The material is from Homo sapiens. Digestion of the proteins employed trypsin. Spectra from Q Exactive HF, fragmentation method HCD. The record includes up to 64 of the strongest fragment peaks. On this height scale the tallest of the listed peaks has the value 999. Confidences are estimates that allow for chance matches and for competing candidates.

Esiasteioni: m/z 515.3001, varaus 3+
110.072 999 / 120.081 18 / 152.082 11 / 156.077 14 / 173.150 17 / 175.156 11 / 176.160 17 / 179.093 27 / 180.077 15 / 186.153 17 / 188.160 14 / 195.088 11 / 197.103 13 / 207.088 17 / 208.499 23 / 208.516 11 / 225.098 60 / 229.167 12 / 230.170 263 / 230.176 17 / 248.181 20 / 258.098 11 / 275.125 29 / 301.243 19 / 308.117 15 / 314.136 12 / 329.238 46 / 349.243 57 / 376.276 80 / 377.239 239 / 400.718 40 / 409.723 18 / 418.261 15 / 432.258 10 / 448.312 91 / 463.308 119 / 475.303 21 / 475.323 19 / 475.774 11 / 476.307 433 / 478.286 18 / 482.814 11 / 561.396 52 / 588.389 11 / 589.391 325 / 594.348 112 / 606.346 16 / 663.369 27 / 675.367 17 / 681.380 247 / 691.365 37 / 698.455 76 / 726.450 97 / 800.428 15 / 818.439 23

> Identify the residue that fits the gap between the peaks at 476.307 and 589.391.
The residue matching the gap of 113.084 is leucine or isoleucine (L/I), residue mass 113.084.

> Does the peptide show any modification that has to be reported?
Yes, the peptide is modified: a TMT 6/10/11-plex tag on the N-terminus and a TMT 6/10/11-plex tag on K9.

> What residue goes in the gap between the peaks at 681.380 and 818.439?
They sit 137.059 apart, and that matches histidine (H) (residue mass 137.059).

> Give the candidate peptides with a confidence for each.
[TMT6plex]-FVIHHSMSK[TMT6plex] [very high]

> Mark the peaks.
376.276: y1
463.308: y2
594.348: y3
681.380: y4
818.439: y5
409.723: y5++
377.239: b1
476.307: b2
589.391: b3
726.450: b4
432.258: b5++
475.774: b6++
663.369: y4-H2O
800.428: y5-H2O
400.718: y5-H2O++
349.243: a1
448.312: a2
561.396: a3
698.455: a4
197.103: internal HS-CO
207.088: internal HS-H2O
225.098: internal HS
275.125: internal HH
110.072: imm(H)
120.081: imm(F)
230.170: intact tag